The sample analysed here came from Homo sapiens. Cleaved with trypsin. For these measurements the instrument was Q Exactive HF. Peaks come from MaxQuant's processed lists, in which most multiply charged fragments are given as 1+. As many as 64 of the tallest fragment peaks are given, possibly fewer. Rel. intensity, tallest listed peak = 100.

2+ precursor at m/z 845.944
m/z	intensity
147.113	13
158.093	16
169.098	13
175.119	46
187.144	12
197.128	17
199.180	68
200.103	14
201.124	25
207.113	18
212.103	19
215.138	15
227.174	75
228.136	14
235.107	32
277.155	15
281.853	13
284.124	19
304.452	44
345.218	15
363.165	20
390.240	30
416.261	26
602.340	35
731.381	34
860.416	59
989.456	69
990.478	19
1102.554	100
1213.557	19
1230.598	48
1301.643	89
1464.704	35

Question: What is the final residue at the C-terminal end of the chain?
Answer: Arginine (R).

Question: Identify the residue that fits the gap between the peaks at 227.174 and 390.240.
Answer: Between the peaks lies a gap of 163.066, matching tyrosine (Y), for which the residue mass is 163.063.

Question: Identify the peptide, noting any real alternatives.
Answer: {"LLYAQLEEEWGLAR": "very strong, 99%"}

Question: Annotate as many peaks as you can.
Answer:
| m/z | ion |
|---|---|
| 158.093 | y1-NH3 |
| 175.119 | y1 |
| 199.180 | a2 |
| 200.103 | int AQ |
| 207.113 | int YA-CO |
| 227.174 | b2 |
| 235.107 | int YA |
| 277.155 | int LY |
| 363.165 | int YAQ |
| 390.240 | b3 |
| 416.261 | y4 |
| 602.340 | y5 |
| 731.381 | y6 |
| 860.416 | y7 |
| 989.456 | y8 |
| 1102.554 | y9 |
| 1230.598 | y10 |
| 1301.643 | y11 |
| 1464.704 | y12 |

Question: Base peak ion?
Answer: Identity of m/z 1102.554: y9 - the last 9 residues (LEEEWGLAR), charge 1+.